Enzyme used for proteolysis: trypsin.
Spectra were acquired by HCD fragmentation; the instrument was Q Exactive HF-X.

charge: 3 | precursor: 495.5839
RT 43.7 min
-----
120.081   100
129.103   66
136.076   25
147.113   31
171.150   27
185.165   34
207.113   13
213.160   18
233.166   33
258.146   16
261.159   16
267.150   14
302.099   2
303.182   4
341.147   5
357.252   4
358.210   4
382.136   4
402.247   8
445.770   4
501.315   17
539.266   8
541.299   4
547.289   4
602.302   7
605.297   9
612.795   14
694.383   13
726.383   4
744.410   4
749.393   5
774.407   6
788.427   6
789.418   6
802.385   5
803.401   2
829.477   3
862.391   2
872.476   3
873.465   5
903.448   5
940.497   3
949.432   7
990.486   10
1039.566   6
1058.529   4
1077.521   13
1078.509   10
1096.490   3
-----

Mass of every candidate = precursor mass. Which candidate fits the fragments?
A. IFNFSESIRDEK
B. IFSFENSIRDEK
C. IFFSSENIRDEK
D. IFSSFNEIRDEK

It is C, IFFSSENIRDEK.

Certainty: 0.99
Labelled peaks:
m/z 120.081: imm F
m/z 129.103: y1-H2O+
m/z 147.113: y1+
m/z 233.166: a2+
m/z 258.146: y2-H2O+
m/z 261.159: b2+
m/z 539.266: y9++
m/z 547.289: y4+
m/z 605.297: b10++
m/z 612.795: y10++
m/z 774.407: y6+
m/z 903.448: y7+
m/z 990.486: y8+
m/z 1077.521: y9+